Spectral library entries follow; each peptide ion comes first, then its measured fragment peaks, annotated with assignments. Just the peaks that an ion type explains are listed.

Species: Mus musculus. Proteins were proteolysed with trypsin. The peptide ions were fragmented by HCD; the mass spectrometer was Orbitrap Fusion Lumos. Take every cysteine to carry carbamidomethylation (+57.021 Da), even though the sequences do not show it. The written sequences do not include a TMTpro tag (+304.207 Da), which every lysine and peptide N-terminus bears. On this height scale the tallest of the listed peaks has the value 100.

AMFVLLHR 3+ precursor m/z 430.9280
-----
507.292 <100> [b2]
376.252 <80> [b1]
654.361 <67> [b3]
538.347 <65> [y4]
120.081 <64> [F immonium]
425.262 <47> [y3]
175.119 <42> [y1]
312.178 <26> [y2]
637.415 <24> [y5]
626.366 <23> [a3]
295.152 <18> [y2-NH3]
753.430 <16> [b4]
110.071 <15> [H immonium]
348.257 <12> [a1]
479.297 <11> [a2]
251.150 <9> [internal LH]
104.053 <9> [M immonium]
784.484 <7> [y6]
305.215 <7> [whole tag]
408.236 <6> [y3-NH3]
521.320 <5> [y4-NH3]
364.234 <4> [internal LLH]
158.092 <4> [y1-NH3]
725.435 <4> [a4]
219.149 <3> [internal FV-CO]
156.593 <3> [y2(2+)]
185.165 <3> [internal VL-CO]
269.677 <3> [y4(2+)]
213.135 <3> [y3(2+)]
223.155 <3> [internal LH-CO]
294.168 <3> [y2-H2O]
866.517 <2> [b5]
157.108 <2> [y1-H2O]
620.388 <2> [y5-NH3]
247.144 <2> [internal FV]
213.160 <2> [internal VL]
-----
Assignment confidence: high, 99%

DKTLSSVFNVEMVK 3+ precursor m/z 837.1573
-----
451.320 <100> [y1]
801.466 <55> [b9(2+)+i]
800.958 <46> [b9(2+)]
620.872 <42> [b6(2+)]
305.215 <40> [whole tag]
670.408 <37> [b7(2+)]
550.389 <37> [y2]
810.473 <34> [y4]
743.943 <32> [b8(2+)]
681.429 <32> [y3]
120.081 <25> [F immonium]
915.521 <24> [b11(2+)+i]
661.403 <23> [b7-H2O(2+)]
850.499 <23> [b10(2+)]
909.545 <21> [y5]
915.015 <17> [b11(2+)]
477.301 <15> [b3(2+)]
-----
Assignment confidence: high, 99%